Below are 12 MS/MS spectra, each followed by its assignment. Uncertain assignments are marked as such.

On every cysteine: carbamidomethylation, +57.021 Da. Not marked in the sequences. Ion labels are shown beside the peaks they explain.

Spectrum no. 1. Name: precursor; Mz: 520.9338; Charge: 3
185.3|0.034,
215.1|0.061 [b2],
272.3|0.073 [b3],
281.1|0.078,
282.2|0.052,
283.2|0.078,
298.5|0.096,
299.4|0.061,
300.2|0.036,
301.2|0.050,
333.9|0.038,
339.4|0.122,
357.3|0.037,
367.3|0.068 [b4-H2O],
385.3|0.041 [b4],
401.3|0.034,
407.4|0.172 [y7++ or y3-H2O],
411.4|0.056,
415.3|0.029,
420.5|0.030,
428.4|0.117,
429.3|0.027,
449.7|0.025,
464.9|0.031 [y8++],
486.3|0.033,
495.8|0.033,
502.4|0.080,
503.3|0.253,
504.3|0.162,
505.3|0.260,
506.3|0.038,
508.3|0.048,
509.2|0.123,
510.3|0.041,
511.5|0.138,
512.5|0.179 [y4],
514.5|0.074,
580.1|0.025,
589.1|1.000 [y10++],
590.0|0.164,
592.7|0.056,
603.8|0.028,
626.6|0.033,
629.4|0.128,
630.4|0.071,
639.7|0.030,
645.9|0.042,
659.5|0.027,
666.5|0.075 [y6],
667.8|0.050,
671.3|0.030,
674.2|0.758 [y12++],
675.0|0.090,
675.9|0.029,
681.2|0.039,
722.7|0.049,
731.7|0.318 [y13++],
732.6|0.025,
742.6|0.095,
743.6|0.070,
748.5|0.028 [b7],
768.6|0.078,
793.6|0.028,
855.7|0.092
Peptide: VDGLFTDFPGSLHR, probable
Modifications: none
Theoretical neutral mass: 1559.7732 Da

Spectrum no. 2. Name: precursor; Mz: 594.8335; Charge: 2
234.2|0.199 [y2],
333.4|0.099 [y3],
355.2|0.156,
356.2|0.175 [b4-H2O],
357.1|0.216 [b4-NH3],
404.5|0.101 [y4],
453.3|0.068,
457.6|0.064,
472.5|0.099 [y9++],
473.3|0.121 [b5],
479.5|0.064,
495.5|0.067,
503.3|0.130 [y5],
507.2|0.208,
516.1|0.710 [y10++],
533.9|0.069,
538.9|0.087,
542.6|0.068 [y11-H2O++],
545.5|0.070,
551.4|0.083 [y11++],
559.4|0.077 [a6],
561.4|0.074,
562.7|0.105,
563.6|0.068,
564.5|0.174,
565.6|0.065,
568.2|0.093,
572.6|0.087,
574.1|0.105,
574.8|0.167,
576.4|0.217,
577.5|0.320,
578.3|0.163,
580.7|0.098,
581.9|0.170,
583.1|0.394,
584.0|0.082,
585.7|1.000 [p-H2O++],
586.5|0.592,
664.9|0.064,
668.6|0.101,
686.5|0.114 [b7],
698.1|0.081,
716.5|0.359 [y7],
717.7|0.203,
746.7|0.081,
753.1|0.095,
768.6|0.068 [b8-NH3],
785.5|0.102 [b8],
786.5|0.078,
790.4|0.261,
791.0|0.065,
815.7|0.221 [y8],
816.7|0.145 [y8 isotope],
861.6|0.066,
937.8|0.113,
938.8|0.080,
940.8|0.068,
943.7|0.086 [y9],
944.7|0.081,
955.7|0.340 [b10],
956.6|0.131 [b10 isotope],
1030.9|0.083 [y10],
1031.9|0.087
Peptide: SASQVNVVAVSK, confident
Modifications: none
Theoretical neutral mass: 1187.6510 Da

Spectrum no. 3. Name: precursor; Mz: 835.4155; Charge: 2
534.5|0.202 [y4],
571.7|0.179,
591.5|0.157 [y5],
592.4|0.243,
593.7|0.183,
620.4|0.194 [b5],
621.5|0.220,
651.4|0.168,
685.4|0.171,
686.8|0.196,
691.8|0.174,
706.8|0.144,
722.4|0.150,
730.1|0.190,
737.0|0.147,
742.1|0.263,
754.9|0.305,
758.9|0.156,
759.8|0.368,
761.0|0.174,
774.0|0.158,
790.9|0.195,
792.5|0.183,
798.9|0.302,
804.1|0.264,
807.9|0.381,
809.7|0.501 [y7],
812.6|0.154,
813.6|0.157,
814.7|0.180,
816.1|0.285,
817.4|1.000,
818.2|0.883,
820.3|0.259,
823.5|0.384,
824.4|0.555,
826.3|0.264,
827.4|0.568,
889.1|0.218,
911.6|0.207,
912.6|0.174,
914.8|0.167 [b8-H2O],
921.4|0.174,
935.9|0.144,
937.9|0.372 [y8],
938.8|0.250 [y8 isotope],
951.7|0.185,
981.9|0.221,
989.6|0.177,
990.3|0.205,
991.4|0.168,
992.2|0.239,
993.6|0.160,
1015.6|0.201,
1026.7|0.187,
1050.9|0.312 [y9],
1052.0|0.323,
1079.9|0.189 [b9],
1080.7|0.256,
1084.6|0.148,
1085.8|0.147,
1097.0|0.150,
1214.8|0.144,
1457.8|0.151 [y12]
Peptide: VIDEYIQAFGNSWK, probable
Modifications: none
Theoretical neutral mass: 1668.8148 Da

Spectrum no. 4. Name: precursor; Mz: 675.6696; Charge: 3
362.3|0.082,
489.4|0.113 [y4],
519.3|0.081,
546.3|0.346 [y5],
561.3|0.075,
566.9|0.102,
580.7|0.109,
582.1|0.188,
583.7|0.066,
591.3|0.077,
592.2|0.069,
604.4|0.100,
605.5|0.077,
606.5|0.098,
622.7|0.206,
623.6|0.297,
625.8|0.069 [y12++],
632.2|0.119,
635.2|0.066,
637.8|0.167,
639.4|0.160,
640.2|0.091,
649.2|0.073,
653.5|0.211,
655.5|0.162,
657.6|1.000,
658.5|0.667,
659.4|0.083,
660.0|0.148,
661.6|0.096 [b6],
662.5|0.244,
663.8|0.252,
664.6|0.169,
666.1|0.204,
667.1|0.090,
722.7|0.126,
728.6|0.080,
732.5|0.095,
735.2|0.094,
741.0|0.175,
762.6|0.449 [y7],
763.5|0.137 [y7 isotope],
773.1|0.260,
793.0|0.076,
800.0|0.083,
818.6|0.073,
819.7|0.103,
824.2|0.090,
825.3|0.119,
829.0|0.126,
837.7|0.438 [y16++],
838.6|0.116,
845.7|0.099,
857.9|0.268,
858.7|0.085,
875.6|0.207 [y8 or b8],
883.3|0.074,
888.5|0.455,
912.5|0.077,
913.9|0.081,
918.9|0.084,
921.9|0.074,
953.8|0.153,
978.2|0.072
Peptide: SYTPVIDVAGFLSEGQEGR, probable
Modifications: none
Theoretical neutral mass: 2023.9851 Da

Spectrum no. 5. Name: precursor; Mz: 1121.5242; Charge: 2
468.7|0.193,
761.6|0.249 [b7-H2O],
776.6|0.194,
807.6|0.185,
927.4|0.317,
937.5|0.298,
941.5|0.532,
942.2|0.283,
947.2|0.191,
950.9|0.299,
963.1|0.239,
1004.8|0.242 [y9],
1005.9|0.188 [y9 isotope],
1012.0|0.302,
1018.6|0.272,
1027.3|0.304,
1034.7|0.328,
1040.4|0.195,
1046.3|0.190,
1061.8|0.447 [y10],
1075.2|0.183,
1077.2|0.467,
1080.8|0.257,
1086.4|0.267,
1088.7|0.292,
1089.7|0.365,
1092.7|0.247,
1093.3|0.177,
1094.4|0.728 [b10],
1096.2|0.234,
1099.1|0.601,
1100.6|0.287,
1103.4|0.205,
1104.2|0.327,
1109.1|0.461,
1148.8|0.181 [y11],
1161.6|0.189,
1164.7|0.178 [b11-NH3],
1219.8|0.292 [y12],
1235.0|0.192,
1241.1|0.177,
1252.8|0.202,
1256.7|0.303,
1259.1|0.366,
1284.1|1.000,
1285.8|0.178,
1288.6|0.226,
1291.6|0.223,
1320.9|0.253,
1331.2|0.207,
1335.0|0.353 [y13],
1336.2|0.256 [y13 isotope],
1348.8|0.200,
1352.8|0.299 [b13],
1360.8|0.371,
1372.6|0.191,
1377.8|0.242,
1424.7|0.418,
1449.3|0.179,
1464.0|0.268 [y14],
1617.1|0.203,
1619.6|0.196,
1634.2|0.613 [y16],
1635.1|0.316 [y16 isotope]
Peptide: SM(+15.99)NFIGLEDASGNTAANSLWK, probable
Modifications: oxidation on M2
Theoretical neutral mass: 2241.0372 Da

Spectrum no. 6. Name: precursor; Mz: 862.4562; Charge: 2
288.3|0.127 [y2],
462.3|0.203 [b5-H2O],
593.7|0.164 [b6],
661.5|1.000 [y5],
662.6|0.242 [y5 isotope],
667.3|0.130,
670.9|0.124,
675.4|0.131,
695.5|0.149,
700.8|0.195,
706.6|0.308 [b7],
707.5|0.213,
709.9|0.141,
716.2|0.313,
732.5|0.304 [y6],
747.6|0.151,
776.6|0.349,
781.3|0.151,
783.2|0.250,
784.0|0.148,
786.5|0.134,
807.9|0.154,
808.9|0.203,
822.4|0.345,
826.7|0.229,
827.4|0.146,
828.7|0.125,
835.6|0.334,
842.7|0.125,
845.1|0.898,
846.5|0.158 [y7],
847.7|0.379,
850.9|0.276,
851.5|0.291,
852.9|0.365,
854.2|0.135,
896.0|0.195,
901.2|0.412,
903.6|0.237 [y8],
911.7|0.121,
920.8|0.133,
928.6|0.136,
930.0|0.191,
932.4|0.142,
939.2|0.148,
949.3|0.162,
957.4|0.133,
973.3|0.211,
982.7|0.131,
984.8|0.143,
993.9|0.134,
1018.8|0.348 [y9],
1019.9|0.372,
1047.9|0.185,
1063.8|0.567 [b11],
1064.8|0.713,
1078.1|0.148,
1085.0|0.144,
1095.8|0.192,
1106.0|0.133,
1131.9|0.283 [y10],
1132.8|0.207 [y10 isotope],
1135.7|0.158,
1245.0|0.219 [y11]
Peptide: (-17.03)-QPVTALIDGNAPEFLR, confident
Modifications: cyclisation to pyroglutamate on the N-terminus
Theoretical neutral mass: 1722.8941 Da

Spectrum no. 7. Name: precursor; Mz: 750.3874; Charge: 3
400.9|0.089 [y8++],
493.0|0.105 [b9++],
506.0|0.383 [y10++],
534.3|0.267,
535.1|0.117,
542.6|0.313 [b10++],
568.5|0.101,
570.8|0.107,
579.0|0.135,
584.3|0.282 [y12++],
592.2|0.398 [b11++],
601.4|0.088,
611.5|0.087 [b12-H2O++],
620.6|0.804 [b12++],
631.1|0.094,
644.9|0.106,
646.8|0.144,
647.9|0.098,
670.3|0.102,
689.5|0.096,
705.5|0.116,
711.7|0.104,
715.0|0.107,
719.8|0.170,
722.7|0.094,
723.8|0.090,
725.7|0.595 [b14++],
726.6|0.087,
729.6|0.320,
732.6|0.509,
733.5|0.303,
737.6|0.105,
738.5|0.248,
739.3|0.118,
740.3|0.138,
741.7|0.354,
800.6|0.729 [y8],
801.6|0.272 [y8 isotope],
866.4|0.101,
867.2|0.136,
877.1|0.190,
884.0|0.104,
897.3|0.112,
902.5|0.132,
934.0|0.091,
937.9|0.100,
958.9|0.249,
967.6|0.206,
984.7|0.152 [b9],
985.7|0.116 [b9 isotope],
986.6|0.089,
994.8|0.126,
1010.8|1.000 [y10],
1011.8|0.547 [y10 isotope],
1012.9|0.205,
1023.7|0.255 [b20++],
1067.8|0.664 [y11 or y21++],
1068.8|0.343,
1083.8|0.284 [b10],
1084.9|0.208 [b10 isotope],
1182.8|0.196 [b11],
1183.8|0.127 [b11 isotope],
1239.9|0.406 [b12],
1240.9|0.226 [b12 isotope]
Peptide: DVGHAEVEFVVGPIPVDDGIGK, probable
Modifications: none
Theoretical neutral mass: 2248.1376 Da

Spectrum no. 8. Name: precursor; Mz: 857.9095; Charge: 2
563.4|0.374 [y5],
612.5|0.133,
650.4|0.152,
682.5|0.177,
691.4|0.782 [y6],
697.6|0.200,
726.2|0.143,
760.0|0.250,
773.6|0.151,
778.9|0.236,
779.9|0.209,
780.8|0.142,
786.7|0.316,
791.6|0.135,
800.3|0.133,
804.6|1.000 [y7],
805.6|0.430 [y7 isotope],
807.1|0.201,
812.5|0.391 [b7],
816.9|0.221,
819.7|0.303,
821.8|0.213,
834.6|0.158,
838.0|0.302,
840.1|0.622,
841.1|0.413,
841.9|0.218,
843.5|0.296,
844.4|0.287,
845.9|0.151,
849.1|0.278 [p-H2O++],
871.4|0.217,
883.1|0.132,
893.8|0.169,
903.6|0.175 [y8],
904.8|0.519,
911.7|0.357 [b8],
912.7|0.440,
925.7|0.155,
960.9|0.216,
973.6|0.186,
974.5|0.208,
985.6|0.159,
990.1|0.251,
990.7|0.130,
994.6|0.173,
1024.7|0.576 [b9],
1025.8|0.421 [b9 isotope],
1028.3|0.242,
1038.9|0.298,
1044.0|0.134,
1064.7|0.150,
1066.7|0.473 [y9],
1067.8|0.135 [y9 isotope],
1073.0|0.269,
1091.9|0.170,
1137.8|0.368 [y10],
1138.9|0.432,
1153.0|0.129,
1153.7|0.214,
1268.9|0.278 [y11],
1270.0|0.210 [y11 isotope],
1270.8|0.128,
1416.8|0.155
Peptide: DALFMAYVIQDGESR, confident
Modifications: none
Theoretical neutral mass: 1713.8032 Da

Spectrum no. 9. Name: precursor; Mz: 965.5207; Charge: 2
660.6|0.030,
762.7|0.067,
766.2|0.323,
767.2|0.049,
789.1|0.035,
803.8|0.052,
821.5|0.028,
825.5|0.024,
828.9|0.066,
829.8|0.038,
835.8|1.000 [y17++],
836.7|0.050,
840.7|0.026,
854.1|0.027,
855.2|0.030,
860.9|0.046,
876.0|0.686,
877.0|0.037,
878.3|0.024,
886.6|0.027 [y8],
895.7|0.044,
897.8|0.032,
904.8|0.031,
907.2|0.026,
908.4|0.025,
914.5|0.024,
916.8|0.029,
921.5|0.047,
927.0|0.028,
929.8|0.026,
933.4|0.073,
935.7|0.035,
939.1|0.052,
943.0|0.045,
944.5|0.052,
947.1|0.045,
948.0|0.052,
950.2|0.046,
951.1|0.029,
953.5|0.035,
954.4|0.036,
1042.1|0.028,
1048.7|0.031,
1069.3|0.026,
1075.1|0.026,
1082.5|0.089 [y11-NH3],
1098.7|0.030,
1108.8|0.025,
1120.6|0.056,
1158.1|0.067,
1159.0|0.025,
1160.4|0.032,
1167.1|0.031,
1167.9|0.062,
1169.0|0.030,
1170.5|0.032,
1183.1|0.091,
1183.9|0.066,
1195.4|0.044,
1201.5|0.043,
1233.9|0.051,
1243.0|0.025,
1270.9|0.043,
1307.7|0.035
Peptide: FIPPAASM(+15.99)GGVLLPDSLTK, possible

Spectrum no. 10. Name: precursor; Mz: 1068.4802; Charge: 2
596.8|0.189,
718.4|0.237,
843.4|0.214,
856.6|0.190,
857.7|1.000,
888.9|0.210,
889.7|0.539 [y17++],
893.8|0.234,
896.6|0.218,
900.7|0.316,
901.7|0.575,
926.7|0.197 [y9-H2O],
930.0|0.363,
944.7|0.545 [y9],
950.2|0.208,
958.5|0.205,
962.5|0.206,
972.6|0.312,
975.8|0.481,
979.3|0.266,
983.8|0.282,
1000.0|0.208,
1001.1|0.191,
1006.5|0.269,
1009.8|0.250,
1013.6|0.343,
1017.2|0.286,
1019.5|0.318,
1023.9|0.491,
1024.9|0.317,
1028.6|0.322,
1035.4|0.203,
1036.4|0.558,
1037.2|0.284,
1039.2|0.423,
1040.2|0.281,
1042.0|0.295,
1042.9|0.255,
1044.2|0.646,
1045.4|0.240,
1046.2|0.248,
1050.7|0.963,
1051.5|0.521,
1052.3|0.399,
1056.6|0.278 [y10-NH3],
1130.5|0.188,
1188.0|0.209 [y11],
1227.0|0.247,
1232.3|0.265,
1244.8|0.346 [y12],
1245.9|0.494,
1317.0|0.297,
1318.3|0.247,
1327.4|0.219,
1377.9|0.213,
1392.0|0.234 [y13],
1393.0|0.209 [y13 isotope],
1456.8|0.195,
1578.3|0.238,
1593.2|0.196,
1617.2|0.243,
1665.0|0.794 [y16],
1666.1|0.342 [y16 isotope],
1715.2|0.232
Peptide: GSDVISGEFGNEGSGAQSYFK, probable
Modifications: none
Theoretical neutral mass: 2134.9443 Da

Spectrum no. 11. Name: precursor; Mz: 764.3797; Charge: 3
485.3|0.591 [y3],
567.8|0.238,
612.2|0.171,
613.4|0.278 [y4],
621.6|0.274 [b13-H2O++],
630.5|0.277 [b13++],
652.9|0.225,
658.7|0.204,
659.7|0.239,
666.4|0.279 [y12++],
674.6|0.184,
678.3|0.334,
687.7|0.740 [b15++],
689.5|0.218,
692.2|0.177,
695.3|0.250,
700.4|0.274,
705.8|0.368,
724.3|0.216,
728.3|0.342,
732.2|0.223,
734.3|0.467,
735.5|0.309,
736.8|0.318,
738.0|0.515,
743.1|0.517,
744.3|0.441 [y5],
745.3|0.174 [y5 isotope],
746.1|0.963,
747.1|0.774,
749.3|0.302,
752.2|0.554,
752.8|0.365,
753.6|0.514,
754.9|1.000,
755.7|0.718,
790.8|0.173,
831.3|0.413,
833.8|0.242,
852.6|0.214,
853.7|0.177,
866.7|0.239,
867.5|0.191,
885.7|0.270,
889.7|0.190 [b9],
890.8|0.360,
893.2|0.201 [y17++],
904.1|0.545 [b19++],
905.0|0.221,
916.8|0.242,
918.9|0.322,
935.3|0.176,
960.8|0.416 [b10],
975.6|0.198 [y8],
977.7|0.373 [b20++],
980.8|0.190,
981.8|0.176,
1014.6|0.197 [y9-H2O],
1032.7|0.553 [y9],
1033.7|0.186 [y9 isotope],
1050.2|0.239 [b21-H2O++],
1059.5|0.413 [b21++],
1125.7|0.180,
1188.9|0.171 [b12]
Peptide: AVAHQPVSVAIDAGGSSMQFYR, confident
Modifications: none
Theoretical neutral mass: 2290.1165 Da

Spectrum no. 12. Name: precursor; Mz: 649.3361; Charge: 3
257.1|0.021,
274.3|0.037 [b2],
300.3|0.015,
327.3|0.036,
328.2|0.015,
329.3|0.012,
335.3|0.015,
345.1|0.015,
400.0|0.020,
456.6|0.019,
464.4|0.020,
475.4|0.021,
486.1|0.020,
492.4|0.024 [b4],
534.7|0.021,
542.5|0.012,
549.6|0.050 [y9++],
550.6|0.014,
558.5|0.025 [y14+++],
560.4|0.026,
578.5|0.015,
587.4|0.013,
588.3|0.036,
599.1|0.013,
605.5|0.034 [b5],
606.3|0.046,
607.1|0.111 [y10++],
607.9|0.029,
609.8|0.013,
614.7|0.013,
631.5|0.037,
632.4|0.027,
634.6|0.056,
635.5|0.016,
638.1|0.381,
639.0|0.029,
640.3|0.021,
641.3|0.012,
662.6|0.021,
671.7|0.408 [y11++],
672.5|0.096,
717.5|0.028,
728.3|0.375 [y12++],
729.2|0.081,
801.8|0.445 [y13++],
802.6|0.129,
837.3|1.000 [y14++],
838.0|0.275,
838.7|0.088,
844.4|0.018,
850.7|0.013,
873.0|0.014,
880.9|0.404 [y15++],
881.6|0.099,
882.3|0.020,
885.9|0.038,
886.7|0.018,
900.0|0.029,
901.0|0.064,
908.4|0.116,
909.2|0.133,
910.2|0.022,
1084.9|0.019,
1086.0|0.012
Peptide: WSAFIEDWIEIGRPAR, confident
Modifications: none
Theoretical neutral mass: 1944.9846 Da

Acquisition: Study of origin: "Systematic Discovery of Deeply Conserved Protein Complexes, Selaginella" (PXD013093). Origin (species): Selaginella moellendorffii. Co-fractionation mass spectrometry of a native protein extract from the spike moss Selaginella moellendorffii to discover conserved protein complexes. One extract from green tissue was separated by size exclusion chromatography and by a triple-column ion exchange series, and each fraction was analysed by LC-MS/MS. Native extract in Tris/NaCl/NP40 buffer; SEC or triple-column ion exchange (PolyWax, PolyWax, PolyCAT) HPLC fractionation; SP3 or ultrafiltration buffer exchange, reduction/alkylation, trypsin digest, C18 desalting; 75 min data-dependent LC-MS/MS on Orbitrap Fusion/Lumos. Protease: trypsin. The peptides were measured on Orbitrap Fusion Lumos. Fragment tolerance: 0.5 m/z.